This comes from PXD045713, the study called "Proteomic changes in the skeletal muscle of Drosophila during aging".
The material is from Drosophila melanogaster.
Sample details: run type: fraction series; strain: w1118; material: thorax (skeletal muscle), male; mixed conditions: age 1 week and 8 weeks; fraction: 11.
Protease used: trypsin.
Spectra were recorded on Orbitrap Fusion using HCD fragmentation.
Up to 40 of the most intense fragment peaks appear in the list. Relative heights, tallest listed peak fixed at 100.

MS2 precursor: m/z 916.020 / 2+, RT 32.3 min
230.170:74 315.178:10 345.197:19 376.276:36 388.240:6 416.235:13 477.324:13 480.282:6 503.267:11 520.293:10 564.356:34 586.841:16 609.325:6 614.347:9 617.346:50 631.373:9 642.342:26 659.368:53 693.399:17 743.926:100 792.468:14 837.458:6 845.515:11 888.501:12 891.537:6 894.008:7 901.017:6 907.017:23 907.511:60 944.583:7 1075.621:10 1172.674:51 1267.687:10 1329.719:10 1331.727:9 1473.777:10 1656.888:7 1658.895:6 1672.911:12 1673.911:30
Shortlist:
* (+229.16)-DASRPPSVVESTK(+229.16): confident
PTMs: a TMT 6/10/11-plex tag on the N-terminus and a TMT 6/10/11-plex tag on K13
Chemical formula: C73[13C]8H137N19[15N]2O26
Explained intensity: 77%
Bonds covered: 11 of 12
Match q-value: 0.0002
From protein: Microtubule-associated protein futsch (futsch, Q9W596)
Location: 2912-2924
Observed mass: 1830.025 Da
Explained peaks:
tag ion	230.170
int(ASR)	315.178
b1	345.197
y1	376.276
a2	388.240
b2	416.235
y2	477.324
int(PPSVV)	480.282
b3	503.267
b8^2+	520.293
y3	564.356
y9^2+	586.841
int(PPSVVE)	609.325
a4	631.373
b4-NH3	642.342
b4	659.368
y4	693.399
y12^2+	743.926
y5	792.468
y6	891.537
p-H2O^2+	907.017
p-NH3^2+	907.511
y8	1075.621
y9	1172.674
b10	1267.687